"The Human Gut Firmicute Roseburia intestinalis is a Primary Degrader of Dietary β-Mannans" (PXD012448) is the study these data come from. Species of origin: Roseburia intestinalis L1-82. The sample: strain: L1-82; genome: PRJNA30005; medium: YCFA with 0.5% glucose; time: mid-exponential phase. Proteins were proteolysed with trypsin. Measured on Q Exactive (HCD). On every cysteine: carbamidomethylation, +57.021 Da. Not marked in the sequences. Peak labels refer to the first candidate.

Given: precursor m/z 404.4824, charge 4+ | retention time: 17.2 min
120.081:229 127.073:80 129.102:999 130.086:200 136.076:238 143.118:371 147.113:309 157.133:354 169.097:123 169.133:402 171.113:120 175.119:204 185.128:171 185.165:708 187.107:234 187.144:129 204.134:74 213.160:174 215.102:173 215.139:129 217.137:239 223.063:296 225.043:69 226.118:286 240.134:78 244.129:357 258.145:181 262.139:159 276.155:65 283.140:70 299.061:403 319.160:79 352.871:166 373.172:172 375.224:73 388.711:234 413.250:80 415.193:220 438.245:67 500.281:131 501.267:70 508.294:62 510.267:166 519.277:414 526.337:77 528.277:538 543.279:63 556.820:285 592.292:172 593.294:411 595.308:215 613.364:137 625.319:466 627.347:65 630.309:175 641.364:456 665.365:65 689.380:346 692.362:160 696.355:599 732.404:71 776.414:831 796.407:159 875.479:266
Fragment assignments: 147.113 -> y1; 276.155 -> y2; 519.277 -> y4; 689.380 -> y6; 776.414 -> y7; 388.711 -> y7++; 875.479 -> y8; 438.245 -> y8++; 215.102 -> b2; 627.347 -> b6; 129.102 -> y1-H2O; 130.086 -> y1-NH3; 258.145 -> y2-H2O; 501.267 -> y4-H2O; 187.107 -> a2; 244.129 -> a3; 373.172 -> int. DKE; 413.250 -> int. GNKI; 415.193 -> int. DGNK
Hits:
- VDGNKIIVSGIDKEK (very high)
Formula: C70H123N19O24; Theoretical neutral mass: 1613.8988 Da; Precursor mass error: +1.0 ppm; Bonds covered: 8 of 14; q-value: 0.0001; Taxon: Roseburia intestinalis; Observed mass: 1613.900 Da